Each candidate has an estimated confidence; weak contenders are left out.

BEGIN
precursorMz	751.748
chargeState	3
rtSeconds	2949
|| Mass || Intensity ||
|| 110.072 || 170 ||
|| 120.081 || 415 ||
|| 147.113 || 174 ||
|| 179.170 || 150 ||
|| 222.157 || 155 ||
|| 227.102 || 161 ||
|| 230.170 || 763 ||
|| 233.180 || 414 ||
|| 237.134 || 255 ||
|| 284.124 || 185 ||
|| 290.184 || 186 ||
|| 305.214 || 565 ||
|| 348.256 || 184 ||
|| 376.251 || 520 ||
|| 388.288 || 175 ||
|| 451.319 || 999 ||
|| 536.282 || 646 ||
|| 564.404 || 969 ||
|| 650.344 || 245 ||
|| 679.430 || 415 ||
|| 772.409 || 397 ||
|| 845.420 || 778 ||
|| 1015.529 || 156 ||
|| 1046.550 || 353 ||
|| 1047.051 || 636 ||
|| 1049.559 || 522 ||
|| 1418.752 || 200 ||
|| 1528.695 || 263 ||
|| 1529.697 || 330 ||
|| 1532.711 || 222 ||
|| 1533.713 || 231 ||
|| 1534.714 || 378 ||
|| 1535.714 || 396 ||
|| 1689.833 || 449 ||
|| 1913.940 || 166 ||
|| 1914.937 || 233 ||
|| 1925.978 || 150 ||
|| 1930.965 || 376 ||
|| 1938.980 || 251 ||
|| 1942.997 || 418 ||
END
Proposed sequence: [+304.2071]-AC[+57.0215]PRPEGLNFQDLK[+304.2071] - 0.99
Mods: a TMTpro tag on the N-terminus, carbamidomethylation on C2 and a TMTpro tag on K14
Chemical formula: C87[13C]14H163N23[15N]4O28S
Share of listed intensity explained: 48%
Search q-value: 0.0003
Order not shown by the fragments: P3-E6, G7-N9, F10-Q11
Matched peaks: 451.319 (y1) | 564.404 (y2) | 679.430 (y3) | 376.251 (b1) | 536.282 (b2) | 1015.529 (b6) | 650.344 (b9^2) | 1689.833 (b12) | 845.420 (b12^2) | 772.409 (b4-17) | 348.256 (a1) | 227.102 (internal PE) | 284.124 (internal PEG) | 120.081 (F immonium) | 305.214 (intact tag)

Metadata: The material is from Homo sapiens. PC3 cells treated with gemfibrozil or DMSO, heat-challenged at several temperatures, soluble proteins digested, TMT16 labelled and pooled per temperature, fractionated offline, analysed on a Q Exactive. For digestion, trypsin was used. Data were collected with HCD fragmentation on Q Exactive.